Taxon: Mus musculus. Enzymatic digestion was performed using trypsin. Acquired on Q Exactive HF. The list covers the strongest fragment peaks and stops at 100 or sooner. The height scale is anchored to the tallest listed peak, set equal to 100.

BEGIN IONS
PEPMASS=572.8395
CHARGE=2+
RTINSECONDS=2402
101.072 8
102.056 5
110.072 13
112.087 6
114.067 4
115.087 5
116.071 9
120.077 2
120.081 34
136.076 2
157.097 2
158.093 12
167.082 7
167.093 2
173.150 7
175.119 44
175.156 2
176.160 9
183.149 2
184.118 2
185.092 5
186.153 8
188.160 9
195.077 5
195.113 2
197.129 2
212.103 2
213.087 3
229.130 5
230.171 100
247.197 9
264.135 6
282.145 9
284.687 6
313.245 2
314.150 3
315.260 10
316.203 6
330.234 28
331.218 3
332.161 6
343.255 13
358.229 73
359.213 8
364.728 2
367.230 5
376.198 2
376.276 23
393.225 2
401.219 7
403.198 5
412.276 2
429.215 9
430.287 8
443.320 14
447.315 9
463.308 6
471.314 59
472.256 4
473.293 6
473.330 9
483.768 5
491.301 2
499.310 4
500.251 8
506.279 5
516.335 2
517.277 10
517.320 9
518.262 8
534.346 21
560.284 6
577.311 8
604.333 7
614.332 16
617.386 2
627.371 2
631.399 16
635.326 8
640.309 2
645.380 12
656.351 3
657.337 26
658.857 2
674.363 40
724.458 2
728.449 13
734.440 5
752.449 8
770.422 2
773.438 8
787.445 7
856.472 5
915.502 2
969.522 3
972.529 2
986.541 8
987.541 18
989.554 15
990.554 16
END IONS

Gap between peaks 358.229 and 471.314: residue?
Between the peaks lies a gap of 113.085, matching leucine or isoleucine (L/I), for which the residue mass is 113.084.

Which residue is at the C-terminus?
Arginine, i.e. R.

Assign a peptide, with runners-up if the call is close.
(tmt)-QLPPSFAR
Reliability: 98%

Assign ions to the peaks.
230.171	cleaved tag
358.229	b1+
471.314	b2+
175.119	y1+
674.363	y6+
120.081	Imm-F
330.234	a1+
657.337	y6-NH3+
443.320	a2+
158.093	y1-NH3+
429.215	int PPSF
282.145	int PPS
577.311	y5+
752.449	b5+
101.072	Imm-Q
500.251	int PPSFA
787.445	y7+
560.284	y5-NH3+
112.087	Imm-R-NH3
332.161	int PSF
264.135	int PPS-H2O
734.440	b5-H2O+
229.130	y2-NH3+
403.198	int PSFA
314.150	int PSF-H2O
656.351	y6-H2O+
376.198	y3-NH3+
393.225	y3+
770.422	y7-NH3+
724.458	a5+

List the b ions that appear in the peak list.
b1, b2 and b5.

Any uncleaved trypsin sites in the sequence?
None present.